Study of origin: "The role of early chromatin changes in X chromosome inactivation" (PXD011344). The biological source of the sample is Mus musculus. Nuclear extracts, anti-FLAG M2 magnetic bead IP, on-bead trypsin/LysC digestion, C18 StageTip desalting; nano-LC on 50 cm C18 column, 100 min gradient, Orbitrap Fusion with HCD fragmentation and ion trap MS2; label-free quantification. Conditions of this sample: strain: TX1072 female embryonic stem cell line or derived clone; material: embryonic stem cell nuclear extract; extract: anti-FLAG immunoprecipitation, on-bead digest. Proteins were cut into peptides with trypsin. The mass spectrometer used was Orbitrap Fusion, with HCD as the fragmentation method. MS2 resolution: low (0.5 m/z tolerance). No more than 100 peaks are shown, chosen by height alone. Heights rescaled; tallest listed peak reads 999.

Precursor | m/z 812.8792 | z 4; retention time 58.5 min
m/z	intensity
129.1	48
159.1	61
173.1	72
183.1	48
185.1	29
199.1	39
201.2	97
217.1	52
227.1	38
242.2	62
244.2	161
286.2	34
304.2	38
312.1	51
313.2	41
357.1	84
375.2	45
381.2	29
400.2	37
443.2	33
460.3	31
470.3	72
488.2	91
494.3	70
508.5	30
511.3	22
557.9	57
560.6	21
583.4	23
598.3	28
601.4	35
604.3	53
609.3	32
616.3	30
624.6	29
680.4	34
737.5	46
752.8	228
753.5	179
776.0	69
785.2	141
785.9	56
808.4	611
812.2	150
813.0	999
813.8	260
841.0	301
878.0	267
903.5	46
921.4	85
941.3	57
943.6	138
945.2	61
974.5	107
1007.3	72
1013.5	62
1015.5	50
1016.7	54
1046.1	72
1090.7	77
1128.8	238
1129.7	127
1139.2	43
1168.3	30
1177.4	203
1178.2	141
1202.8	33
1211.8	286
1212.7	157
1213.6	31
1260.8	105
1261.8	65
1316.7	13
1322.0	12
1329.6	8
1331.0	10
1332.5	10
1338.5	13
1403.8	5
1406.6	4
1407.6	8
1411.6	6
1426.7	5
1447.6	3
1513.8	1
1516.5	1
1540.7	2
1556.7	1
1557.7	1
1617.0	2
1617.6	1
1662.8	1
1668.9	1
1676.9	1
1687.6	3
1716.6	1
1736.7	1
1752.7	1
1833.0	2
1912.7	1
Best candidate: ISESALQPSPPPRGDY(ph)DDEVFMKDLHPK (0.50); ISESALQPS(ph)PPPRGDYDDEVFMKDLHPK (0.45)
Positional isomers that this scan does not fully resolve.
From protein: Protein Shroom3 (Shroom3, Q9QXN0)
Location: 1476-1503
Organism: Mus musculus
Precursor neutral mass: 3247.488 Da
Marked peaks (first sequence):
- 841.0: y21^3
- 1211.8: y20^2
- 244.2: y2
- 1260.8: y21^2
- 201.2: b2
- 488.2: b5
- 921.4: y23^3
- 1090.7: b11-NH3
- 1046.1: y27^3
- 173.1: a2
- 470.3: b5-H2O
- 494.3: y4
- 945.2: y15^2
- 557.9: y9^2
- 312.1: b3-H2O
- 1015.5: y8
- 183.1: b2-H2O
- 129.1: y1-H2O
- 227.1: y2-NH3
- 601.4: b6
- 609.3: y5
- 460.3: a5
- 508.5: y8^2
- 381.2: y3
- 583.4: b6-H2O